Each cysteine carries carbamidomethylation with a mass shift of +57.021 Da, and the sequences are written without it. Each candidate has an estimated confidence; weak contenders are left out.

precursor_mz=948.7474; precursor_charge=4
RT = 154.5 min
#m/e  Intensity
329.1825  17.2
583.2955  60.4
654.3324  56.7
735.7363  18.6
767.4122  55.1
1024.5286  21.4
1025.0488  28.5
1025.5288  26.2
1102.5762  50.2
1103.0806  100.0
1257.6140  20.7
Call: VIIVDHVLRPEGNELFTDVGIAFDMMLLAHNAGGK
Confidence: about even
Alternative assignments: -
Measured neutral mass: 3790.960 Da
Peak assignments: y6 = 583.2955 | y7 = 654.3324 | y8 = 767.4122 | b18 2+ = 1024.5286 | b20 2+ = 1102.5762 | b20 2+ M+1 = 1103.0806 | y12 = 1257.6140

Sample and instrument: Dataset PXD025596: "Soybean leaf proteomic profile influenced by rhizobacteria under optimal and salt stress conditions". Source species: Glycine max. Conditions of this sample: material: leaf; setting: growth chamber, vermiculite; time: 28 days after planting. Cleavage enzyme: trypsin. Acquisition instrument: Q Exactive HF.